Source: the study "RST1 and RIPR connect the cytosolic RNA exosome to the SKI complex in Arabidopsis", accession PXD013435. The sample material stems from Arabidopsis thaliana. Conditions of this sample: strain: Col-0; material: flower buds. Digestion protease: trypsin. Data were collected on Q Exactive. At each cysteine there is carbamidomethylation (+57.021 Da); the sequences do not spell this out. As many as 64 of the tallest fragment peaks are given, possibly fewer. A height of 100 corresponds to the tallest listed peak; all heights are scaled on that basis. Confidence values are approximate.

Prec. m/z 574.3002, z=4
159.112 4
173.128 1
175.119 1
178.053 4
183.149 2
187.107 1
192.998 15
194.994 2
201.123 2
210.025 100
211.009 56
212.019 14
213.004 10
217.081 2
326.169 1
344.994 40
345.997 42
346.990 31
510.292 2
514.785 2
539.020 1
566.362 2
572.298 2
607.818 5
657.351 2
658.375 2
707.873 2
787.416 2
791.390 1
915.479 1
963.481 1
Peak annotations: 607.818 y10 2+, 787.416 y6, 657.351 y11 2+, 707.873 y12 2+, 510.292 b5, 658.375 y5, 514.785 y8 2+, 572.298 y9 2+, 175.119 y1, 791.390 b8-H2O, 963.481 b10-H2O, 915.479 y7
Candidate: APLDLPDSATVADLQEAFHKR
Match probability: 0.90
PTMs: none; Elemental formula: C101H160N28O33; Theoretical neutral mass: 2293.1703 Da; Matched intensity: 7%; Backbone bonds with an ion: 10 of 20; Neutral mass: 2293.172 Da